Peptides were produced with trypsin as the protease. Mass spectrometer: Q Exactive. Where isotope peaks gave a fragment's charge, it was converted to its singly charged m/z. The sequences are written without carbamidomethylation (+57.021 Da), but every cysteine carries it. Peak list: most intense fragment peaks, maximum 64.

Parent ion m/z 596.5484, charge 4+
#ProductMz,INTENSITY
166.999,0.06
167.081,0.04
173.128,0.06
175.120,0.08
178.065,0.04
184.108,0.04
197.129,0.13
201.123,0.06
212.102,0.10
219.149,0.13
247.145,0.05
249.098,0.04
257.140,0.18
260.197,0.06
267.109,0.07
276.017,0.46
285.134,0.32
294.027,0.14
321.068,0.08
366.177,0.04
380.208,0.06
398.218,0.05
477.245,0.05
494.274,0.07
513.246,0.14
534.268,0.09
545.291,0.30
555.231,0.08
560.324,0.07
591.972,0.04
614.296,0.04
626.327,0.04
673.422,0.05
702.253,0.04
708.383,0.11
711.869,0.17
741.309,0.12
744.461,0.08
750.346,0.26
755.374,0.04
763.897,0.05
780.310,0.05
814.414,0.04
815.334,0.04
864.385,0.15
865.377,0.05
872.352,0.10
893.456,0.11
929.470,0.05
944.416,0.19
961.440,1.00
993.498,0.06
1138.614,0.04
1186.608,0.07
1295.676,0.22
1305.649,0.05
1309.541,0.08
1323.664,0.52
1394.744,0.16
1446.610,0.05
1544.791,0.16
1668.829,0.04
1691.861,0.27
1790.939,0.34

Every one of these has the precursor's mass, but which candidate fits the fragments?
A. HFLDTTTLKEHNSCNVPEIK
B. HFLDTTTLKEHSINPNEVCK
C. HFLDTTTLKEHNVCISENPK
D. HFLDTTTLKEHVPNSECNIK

D, i.e. HFLDTTTLKEHVPNSECNIK. Count the b and y ions that match: 10 for A, 9 for B, 9 for C and 15 for D.

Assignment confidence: almost certain, 99%
Assigned peaks: 961.440 -> y8 | 1323.664 -> b11 | 285.134 -> b2 | 545.291 -> b14³⁺ | 750.346 -> y6 | 1295.676 -> a11 | 944.416 -> y8-NH3 | 257.140 -> a2 | 711.869 -> b12²⁺ | 864.385 -> y7 | 513.246 -> b4 | 197.129 -> internal VP | 212.102 -> internal PN | 534.268 -> y4 | 1186.608 -> b10 | 267.109 -> internal EH | 494.274 -> internal KEHV | 260.197 -> y2 | 380.208 -> b3-H2O | 398.218 -> b3 | 1305.649 -> b11-H2O | 929.470 -> b8 | 1668.829 -> y14 | 702.253 -> internal PNSECN | 614.296 -> b5 | 249.098 -> internal EH-H2O | 366.177 -> internal EHV | 184.108 -> internal PN-CO